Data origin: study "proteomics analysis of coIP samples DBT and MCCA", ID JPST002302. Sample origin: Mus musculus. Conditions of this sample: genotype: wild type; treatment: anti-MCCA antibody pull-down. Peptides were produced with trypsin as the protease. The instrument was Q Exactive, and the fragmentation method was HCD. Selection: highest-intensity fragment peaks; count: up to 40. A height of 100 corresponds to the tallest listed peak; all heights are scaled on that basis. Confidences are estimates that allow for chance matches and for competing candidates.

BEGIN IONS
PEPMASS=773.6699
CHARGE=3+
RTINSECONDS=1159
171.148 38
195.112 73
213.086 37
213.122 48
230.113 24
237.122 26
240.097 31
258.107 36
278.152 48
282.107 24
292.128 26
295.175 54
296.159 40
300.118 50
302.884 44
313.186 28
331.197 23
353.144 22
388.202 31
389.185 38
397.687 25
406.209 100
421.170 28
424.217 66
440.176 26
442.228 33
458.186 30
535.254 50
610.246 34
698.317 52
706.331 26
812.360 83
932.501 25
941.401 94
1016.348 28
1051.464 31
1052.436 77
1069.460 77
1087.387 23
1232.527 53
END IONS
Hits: {"[Acetyl]-LGTQPDSASSTYQENYEQMK": 0.85}
Calculated mass: 2318.0009 Da
Explained intensity: 73%
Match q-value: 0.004
Protein: Methylcrotonoyl-CoA carboxylase beta chain, mitochondrial (Mccc2, Q3ULD5)
Position in protein: 31-50
Protein's organism: Mus musculus
Neutral mass: 2317.988 Da
Stretches of unproven order: L1-G2, T3-Q4, P5-T11, M19-K20
Explained peaks: 195.112 is b2-H2O | 213.086 is internal PD | 213.122 is b2 | 230.113 is internal TQ | 240.097 is internal QE-H2O | 258.107 is internal QE | 278.152 is y2 | 282.107 is internal PDS-H2O | 292.128 is internal YQ | 296.159 is b3-H2O | 300.118 is internal PDS | 388.202 is y3-H2O | 389.185 is y3-NH3 | 406.209 is y3 | 421.170 is internal YQE | 424.217 is b4-H2O | 442.228 is b4 | 458.186 is internal PDSAS | 535.254 is y4 | 698.317 is y5 | 812.360 is y6 | 941.401 is y7 | 1052.436 is y8-NH3 | 1069.460 is y8 | 1232.527 is y9